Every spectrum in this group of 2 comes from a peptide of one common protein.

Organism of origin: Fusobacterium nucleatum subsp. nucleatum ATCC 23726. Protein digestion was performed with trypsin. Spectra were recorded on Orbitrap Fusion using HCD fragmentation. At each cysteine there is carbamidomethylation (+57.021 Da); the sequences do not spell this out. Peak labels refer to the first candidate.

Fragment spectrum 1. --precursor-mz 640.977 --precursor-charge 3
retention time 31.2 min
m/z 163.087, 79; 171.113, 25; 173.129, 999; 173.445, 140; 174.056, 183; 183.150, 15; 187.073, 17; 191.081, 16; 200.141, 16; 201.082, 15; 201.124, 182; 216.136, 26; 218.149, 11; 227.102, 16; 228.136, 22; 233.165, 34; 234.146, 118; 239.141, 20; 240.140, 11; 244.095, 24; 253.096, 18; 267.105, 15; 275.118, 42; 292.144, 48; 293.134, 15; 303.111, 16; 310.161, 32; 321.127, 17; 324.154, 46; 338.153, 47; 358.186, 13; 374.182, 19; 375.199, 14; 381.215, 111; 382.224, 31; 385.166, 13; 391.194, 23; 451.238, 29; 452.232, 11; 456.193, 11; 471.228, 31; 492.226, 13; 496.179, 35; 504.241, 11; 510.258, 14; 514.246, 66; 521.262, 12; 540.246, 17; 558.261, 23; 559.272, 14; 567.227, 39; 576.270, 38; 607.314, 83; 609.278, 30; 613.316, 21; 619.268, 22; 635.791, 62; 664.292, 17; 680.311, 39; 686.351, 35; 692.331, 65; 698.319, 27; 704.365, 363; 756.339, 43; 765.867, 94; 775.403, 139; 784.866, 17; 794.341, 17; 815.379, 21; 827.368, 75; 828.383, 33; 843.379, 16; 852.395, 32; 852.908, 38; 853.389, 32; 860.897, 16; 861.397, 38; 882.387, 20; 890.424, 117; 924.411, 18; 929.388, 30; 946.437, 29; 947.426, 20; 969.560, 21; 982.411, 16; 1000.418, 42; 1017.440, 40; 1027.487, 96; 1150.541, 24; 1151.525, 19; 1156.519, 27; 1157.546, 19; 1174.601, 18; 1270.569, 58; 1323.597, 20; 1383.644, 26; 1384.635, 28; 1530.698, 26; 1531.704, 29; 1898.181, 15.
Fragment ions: 234.15 [y2 +SK]; 381.22 [y3 +F]; 510.26 [y4 +E]; 607.31 [y5 +P]; 704.37 [y6 +P]; 775.40 [y7 +A]; 890.42 [y8 +D]; 1027.49 [y9 +H]; 514.25 [y9^2+]; 1156.52 [y10 +E]; 1270.57 [y11 +N]; 635.79 [y11^2+]; 1383.64 [y12 +I]; 692.33 [y12^2+]; 1530.70 [y13 +F]; 765.87 [y13^2+]; 860.90 [y14^2+ +W(+3.99)]; 201.12 [b2 +SI]; 391.19 [b3 +W(+3.99)]; 609.28 [b10^2+]; 216.14 [y2-H2O]; 686.35 [y6-H2O]; 852.40 [y14-NH3^2+]; 173.13 [a2]; 187.07 [int DA]; 200.14 [int IN-CO]; 227.10 [int PE]; 228.14 [int IN]; 244.10 [int NE]; 324.15 [int PPE]; 338.15 [int W(+3.99)F]; 471.23 [int PPEF]; 496.18 [int NEHD]; 1531.70 [y13 M+1]
Best hit: SIW(+3.99)FINEHDAPPEFSK
Match confidence: strong

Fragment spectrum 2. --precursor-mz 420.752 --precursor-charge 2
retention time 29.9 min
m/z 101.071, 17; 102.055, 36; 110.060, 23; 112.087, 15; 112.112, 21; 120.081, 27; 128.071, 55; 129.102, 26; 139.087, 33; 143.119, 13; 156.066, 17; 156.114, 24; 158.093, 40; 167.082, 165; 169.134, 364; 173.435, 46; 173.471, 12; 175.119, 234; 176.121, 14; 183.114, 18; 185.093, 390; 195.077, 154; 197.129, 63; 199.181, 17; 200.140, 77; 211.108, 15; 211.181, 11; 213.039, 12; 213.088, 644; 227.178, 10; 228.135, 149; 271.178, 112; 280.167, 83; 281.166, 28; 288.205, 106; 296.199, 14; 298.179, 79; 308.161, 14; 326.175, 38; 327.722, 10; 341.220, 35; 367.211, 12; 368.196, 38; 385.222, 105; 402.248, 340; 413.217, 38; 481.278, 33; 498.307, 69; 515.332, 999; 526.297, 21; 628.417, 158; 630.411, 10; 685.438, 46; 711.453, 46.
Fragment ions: 175.12 [y1 +R]; 288.21 [y2 +I]; 402.25 [y3 +N]; 515.33 [y4 +L]; 628.42 [y5 +I]; 685.44 [y6 +G]; 156.07 [b1 +(+26.02)-E]; 213.09 [b2 +G]; 326.18 [b3 +I]; 158.09 [y1-NH3]; 271.18 [y2-NH3]; 385.22 [y3-NH3]; 498.31 [y4-NH3]; 195.08 [b2-H2O]; 308.16 [b3-H2O]; 128.07 [a1]; 185.09 [a2]; 298.18 [a3]; 199.18 [int IL-CO]; 200.14 [int LN-CO]; 227.18 [int IL]; 228.14 [int LN]; 341.22 [int ILN]; 102.06 [immonium E]; 112.09 [immonium R-NH3]; 176.12 [y1 M+1]
Best hit: (+26.02)-EGILNIR
Match confidence: strong

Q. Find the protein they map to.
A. Glycosyltransferase, group 1 family protein (HMPREF0397_1952, D5RFG7).

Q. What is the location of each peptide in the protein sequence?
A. SIWFINEHDAPPEFSK (3-18), EGILNIR (271-277).

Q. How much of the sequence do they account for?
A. 6% (23 of 403 residues).